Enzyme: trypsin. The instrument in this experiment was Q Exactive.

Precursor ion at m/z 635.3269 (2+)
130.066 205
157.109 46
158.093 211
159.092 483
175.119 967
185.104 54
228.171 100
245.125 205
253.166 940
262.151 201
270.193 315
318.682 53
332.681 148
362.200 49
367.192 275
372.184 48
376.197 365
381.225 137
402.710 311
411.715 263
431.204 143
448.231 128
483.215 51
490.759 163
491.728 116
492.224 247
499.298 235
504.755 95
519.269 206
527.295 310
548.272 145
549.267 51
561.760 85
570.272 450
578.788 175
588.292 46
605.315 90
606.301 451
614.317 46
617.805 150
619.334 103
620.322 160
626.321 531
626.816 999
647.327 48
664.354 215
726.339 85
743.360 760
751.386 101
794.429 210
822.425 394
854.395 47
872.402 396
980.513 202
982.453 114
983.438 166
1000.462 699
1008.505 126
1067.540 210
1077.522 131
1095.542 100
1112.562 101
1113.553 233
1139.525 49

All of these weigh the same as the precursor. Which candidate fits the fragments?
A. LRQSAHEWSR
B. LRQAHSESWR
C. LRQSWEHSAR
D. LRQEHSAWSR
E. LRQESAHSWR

Candidate D.

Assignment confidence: 99%
Fragment matches: 157.11: y1-18, 158.09: y1-17, 159.09: imm. W, 175.12: y1, 245.13: y2-17, 253.17: b2-17, 262.15: y2, 270.19: b2, 332.68: b5^2, 367.19: b6-18^2, 372.18: y6^2, 376.20: b6^2, 381.23: b3-17, 402.71: b7-18^2, 411.72: b7^2, 431.20: y3-17, 448.23: y3, 491.73: y8-18^2, 492.22: y8-17^2, 499.30: a4, 504.76: b8^2, 519.27: y4, 527.30: b4, 548.27: b9^2, 570.27: y9-17^2, 578.79: y9^2, 588.29: y5-18, 606.30: y5, 626.32: precursor-18^2, 626.82: precursor-17^2, 647.33: b5-17, 664.35: b5, 726.34: y6-17, 743.36: y6, 751.39: b6, 794.43: a7, 822.43: b7, 854.40: y7-18, 872.40: y7, 980.51: a8, 982.45: y8-18, 983.44: y8-17, 1000.46: y8, 1008.51: b8, 1067.54: a9, 1077.52: b9-18, 1095.54: b9